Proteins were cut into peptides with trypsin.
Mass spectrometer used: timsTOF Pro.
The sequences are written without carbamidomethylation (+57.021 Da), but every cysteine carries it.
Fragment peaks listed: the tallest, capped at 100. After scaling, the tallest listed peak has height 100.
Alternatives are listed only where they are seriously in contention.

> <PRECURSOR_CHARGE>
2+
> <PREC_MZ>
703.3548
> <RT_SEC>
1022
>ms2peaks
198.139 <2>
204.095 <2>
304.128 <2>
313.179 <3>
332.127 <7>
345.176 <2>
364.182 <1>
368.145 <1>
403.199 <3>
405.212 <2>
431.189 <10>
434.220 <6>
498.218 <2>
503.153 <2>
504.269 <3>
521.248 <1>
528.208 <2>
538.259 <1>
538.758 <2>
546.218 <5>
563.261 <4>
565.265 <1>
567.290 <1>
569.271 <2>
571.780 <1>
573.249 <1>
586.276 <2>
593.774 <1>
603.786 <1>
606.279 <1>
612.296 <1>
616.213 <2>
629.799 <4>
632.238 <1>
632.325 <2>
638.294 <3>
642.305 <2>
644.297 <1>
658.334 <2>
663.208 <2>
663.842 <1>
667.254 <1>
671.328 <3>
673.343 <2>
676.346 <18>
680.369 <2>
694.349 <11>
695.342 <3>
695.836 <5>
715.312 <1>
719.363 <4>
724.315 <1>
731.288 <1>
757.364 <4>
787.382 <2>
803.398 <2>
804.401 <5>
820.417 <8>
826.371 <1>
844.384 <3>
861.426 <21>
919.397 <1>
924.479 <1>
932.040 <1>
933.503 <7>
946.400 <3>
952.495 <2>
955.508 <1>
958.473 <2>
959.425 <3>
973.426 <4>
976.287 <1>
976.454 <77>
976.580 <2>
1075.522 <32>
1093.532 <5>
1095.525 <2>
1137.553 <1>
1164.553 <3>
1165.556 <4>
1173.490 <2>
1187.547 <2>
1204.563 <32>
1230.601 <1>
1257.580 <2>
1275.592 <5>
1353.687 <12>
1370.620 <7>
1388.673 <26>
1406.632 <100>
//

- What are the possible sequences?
  QLACITSQVSNGK
Confidence: near certain, 99%

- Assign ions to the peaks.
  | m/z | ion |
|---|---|
| 1075.522 | y10-18 |
| 694.349 | parent-18^2 |
| 820.417 | y8 |
| 933.503 | y9 |
| 1093.532 | y10 |
| 719.363 | y7 |
| 1165.556 | y11 13C |
| 757.364 | b7-17 |
| 1164.553 | y11 |
| 504.269 | y5 |
| 538.758 | y10-17^2 |
| 569.271 | b5-17 |
| 803.398 | y8-17 |
| 405.212 | y4 |
| 632.325 | y6 |
| 538.259 | y10-18^2 |
Likely also present: MAEVDGQLEAESK, charge 2, m/z 703.82; its peaks: b3 332.127, y4 434.220, b5 546.218, y6 676.346, b8 844.384, y8 861.426, b9 973.426, y9 976.454, y11 1204.563